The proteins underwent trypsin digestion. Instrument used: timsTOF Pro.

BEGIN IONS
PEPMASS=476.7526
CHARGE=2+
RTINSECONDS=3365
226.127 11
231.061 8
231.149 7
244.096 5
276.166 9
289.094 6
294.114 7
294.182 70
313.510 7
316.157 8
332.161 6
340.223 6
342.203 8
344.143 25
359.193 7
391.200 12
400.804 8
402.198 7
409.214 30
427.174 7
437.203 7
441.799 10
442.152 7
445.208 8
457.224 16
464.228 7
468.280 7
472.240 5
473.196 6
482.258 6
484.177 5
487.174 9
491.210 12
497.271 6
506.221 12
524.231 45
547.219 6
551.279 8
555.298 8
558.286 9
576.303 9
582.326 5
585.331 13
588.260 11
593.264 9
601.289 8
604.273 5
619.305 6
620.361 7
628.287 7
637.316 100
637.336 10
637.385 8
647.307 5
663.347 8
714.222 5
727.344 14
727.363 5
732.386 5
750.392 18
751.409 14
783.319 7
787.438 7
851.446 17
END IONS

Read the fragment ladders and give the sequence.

The precursor is at m/z 476.7526, its charge is 2+, and its neutral mass is 951.491 Da.

We read the y series from the C-terminus, starting from water plus a proton (19.018):
y2 294.182: +275.164 = a gap (could be F + K, in either order)
y3 409.214: +115.032 = D
y4 524.231: +115.017 = D
y5 637.316: +113.085 = L/I
y6 750.392: +113.076 = L/I
y7 851.446: +101.054 = T
From the final y ion to the whole peptide (MH+): 101.05 = T

These steps get as far as TTLLDD[275.164], leaving the gaps open. Read L as L or I.

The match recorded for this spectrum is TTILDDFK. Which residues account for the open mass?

275.164 Da is FK, whose residues add up to 275.163.
The whole peptide comes to 951.491 Da, against 951.491 measured.

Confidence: 0.99
Peak annotations: 231.061 is internal DD; 294.182 is y2; 342.203 is internal ILD; 344.143 is internal LDD; 391.200 is y3-H2O; 409.214 is y3; 457.224 is internal ILDD; 491.210 is internal LDDF; 506.221 is y4-H2O; 524.231 is y4; 619.305 is y5-H2O; 637.316 is y5; 732.386 is y6-H2O; 750.392 is y6; 851.446 is y7